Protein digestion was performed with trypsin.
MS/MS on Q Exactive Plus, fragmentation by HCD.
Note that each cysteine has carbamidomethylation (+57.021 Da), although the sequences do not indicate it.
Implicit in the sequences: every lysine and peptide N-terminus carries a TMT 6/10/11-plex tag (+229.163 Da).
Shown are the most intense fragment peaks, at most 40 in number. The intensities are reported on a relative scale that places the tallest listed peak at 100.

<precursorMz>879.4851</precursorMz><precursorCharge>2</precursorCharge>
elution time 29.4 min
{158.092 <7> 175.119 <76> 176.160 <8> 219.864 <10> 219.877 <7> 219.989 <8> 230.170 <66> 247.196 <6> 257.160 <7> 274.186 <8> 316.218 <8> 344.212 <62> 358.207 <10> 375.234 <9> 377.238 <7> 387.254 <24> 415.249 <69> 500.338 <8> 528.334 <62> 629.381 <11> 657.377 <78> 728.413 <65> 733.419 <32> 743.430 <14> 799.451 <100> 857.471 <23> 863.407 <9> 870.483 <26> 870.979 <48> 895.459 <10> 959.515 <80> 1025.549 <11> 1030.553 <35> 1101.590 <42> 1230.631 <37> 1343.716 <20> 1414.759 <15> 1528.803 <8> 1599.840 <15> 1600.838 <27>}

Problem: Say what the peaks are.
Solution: 175.119 = y1; 274.186 = y2; 375.234 = y3; 733.419 = y7; 959.515 = y9; 1030.553 = y10; 1101.590 = y11; 1230.631 = y12; 1343.716 = y13; 1414.759 = y14; 344.212 = b1; 415.249 = b2; 528.334 = b3; 657.377 = b4; 728.413 = b5; 799.451 = b6; 1025.549 = b8; 158.092 = y1-NH3; 257.160 = y2-NH3; 358.207 = y3-NH3; 316.218 = a1; 387.254 = a2; 500.338 = a3; 629.381 = a4; 870.483 = parent-H2O++; 230.170 = tag ion; 870.979 = parent-H2O++ 13C

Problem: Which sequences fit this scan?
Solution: NALEAAPEGSTITVR
Estimated confidence: 0.99
Competing matches: nothing close

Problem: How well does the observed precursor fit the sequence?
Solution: That is an error of +1.9 ppm, since the calculated m/z is 879.4834.

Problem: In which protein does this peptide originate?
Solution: histidine kinase (DQK91_11660, A0A6P1ZGB9), residues 289 to 303; the same sequence is also encoded elsewhere (other genes: 1).

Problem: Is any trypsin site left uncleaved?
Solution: It has none.

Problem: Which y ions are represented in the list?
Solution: y1, y2, y3, y7, y9, y10, y11, y12, y13 and y14.